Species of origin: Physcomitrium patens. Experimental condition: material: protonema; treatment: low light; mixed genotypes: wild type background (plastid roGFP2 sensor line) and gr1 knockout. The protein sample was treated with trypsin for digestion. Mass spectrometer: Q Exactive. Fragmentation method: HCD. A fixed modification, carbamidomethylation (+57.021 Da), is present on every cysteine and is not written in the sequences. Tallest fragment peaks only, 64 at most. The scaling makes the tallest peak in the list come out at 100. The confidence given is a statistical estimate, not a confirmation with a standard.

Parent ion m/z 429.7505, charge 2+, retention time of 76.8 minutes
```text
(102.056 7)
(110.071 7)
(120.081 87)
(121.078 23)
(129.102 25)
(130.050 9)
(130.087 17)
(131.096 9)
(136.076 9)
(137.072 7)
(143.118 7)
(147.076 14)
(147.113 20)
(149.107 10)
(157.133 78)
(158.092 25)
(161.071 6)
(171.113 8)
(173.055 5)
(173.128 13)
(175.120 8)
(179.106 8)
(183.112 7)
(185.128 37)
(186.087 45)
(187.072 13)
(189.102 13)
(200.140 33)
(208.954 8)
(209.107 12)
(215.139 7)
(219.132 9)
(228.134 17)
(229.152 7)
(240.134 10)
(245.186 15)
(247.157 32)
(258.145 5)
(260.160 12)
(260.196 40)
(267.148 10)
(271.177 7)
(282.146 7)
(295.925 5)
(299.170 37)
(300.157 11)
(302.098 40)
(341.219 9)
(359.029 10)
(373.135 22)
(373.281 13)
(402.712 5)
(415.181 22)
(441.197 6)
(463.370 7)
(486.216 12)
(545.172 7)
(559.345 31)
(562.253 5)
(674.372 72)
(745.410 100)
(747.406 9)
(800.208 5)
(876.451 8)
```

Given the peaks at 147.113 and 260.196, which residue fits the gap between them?
The separation is 113.083, consistent with leucine or isoleucine (L/I) at residue mass 113.084.

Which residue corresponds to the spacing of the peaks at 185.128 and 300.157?
The step is 115.029; aspartate (D) has residue mass 115.027 and matches it.

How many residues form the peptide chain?
It has 8 residues.

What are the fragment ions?
  147.113 y1+
  260.196 y2+
  373.281 y3+
  559.345 y5+
  674.372 y6+
  745.410 y7+
  185.128 b2+
  300.157 b3+
  486.216 b5+
  129.102 y1-H2O+
  130.087 y1-NH3+
  282.146 b3-H2O+
  157.133 a2+
  302.098 int. DGE
  373.135 int. ADGE
  415.181 int. DGEI
  102.056 E immonium

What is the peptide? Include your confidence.
IADGEILK, almost certain

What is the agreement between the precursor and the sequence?
theoretical_mz=429.7502; error=+0.7 ppm.

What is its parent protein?
S-adenosylmethionine synthase (LOC112272659, A0A2K1IWY7), residues 328 to 335 (shared; other genes: 1).

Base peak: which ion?
Assignment for m/z 745.410: y7+, i.e. the last 7 residues (ADGEILK), charge 1+.